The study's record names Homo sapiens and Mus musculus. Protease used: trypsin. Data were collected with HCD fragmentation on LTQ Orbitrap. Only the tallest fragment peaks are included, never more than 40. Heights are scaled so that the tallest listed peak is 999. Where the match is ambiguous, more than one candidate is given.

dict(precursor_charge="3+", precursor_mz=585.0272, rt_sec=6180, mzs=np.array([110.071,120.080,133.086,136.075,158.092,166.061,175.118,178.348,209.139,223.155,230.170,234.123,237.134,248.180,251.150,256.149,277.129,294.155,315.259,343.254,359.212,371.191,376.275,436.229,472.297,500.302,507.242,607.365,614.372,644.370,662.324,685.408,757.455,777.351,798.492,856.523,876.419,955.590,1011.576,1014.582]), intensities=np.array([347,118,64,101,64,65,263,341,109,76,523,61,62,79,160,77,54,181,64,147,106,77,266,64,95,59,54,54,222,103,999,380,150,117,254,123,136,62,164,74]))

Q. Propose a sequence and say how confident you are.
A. (tmt)-IAAEALVVLQELVR (prob. 0.99)

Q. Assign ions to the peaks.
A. 158.092: y1-NH3; 175.118: y1; 230.170: cleaved tag; 315.259: a1; 343.254: b1; 371.191: LQE internal; 614.372: b4; 644.370: y5; 685.408: b5; 757.455: y6; 798.492: b6; 856.523: y7; 955.590: y8